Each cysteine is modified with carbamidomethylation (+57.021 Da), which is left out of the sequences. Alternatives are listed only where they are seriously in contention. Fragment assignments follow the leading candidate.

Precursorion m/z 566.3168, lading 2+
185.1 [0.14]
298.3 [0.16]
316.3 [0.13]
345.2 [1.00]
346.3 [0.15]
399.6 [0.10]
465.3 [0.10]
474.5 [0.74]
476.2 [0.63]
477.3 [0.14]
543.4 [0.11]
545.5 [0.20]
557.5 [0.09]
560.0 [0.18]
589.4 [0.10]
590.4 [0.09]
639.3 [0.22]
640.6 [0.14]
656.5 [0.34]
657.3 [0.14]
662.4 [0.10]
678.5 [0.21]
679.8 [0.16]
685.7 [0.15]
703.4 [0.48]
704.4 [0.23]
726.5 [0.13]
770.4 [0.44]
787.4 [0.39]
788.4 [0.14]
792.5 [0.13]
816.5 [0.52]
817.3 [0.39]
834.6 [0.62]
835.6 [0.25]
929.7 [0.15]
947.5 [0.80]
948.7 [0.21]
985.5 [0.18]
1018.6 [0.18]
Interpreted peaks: 345.2 is y3 +PTK; 476.2 is y4 +M; 589.4 is y5 +L; 703.4 is y6 +N; 834.6 is y7 +M; 947.5 is y8 +I; 474.5 is y8++; 1018.6 is y9 +A; 185.1 is b2 +IA; 298.3 is b3 +I; 543.4 is b5 +MN; 656.5 is b6 +L; 787.4 is b7 +M; 985.5 is b9 +PT; 639.3 is b6-NH3; 770.4 is b7-NH3; 557.5 is p-H2O++; 477.3 is y4 isotope; 704.4 is y6 isotope; 788.4 is b7 isotope; 835.6 is y7 isotope; 948.7 is y8 isotope
Best candidate: IAIMNLMPTK
Assignment confidence: 99%
Not ruled out: nothing close
Modifications: none | Formula: C50H90N12O13S2 | Share of listed intensity explained: 70% | Backbone bonds with an ion: 8 of 9 | Observed mass: 1130.619 Da

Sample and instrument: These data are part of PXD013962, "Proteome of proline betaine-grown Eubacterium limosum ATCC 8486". Sample: Eubacterium limosum. Sample conditions: strain: ATCC 8486; material: cells; medium: defined medium with 50 mM proline betaine; treatment: growth substrate proline betaine. Digestion protease: trypsin. Data acquired on Orbitrap Fusion. Fragment tolerance: 0.5 m/z.